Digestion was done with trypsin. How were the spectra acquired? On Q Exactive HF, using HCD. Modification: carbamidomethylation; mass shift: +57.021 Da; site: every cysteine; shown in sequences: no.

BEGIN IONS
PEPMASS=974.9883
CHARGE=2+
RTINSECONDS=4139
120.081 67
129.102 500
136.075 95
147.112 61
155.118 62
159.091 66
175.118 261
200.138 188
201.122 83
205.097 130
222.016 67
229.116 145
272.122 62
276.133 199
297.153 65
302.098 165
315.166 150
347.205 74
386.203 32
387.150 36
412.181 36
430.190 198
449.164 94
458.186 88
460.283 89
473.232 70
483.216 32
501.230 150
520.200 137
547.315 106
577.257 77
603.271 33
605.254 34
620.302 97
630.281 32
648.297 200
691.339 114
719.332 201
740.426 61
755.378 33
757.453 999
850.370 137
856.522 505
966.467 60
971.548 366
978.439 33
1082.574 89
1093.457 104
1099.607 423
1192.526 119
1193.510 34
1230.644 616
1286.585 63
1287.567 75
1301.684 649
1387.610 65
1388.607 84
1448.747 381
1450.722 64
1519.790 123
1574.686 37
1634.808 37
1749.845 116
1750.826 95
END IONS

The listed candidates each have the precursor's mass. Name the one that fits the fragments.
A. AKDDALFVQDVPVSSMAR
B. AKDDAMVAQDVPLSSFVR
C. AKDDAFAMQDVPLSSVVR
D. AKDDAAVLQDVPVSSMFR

Final answer: C, AKDDAFAMQDVPLSSVVR. Matched b and y ions stand at 9 for A, 9 for B, 23 for C and 9 for D.

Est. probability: 99%
Explained peaks:
* 120.081 = Imm-F
* 175.118 = y(1)
* 200.138 = b(2)
* 201.122 = int LS
* 297.153 = b(3)-H2O
* 302.098 = int DDA
* 315.166 = b(3)
* 412.181 = b(4)-H2O
* 430.190 = b(4)
* 449.164 = int DDAF
* 460.283 = y(4)
* 473.232 = a(5)
* 483.216 = b(5)-H2O
* 501.230 = b(5)
* 547.315 = y(5)
* 620.302 = a(6)
* 630.281 = b(6)-H2O
* 648.297 = b(6)
* 691.339 = a(7)
* 719.332 = b(7)
* 740.426 = y(7)-NH3
* 757.453 = y(7)
* 850.370 = b(8)
* 856.522 = y(8)
* 966.467 = parent-NH3++
* 971.548 = y(9)
* 978.439 = b(9)
* 1082.574 = y(10)-NH3
* 1093.457 = b(10)
* 1099.607 = y(10)
* 1192.526 = b(11)
* 1230.644 = y(11)
* 1301.684 = y(12)
* 1448.747 = y(13)
* 1519.790 = y(14)
* 1634.808 = y(15)
* 1749.845 = y(16)